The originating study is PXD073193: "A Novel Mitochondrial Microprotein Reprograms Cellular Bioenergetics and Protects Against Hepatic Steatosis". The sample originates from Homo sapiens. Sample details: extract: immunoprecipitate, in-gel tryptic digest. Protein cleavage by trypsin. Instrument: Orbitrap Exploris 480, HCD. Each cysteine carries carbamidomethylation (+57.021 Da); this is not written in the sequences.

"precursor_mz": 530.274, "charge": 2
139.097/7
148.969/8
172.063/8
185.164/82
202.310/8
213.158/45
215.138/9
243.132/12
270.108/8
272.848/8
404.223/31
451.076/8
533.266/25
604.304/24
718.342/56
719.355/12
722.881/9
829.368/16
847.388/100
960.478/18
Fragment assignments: 185.16 [a2], 213.16 [b2], 215.14 [int(LE-28)], 243.13 [int(LE)], 404.22 [y4], 533.27 [y5], 604.30 [y6], 718.34 [y7], 847.39 [y8], 960.48 [y9]
Peptide: VLENAEGART
Confidence: very strong, 99%
Also possible: none in contention
Modifications: none
Formula: C43H74N14O17
Theoretical neutral mass: 1058.5356 Da
Protein: Stress-70 protein, mitochondrial (HSPA9, P38646)
Taxon: Homo sapiens
Specificity: one end was not made by the enzyme
Order not fixed by the main ion series: G7-T10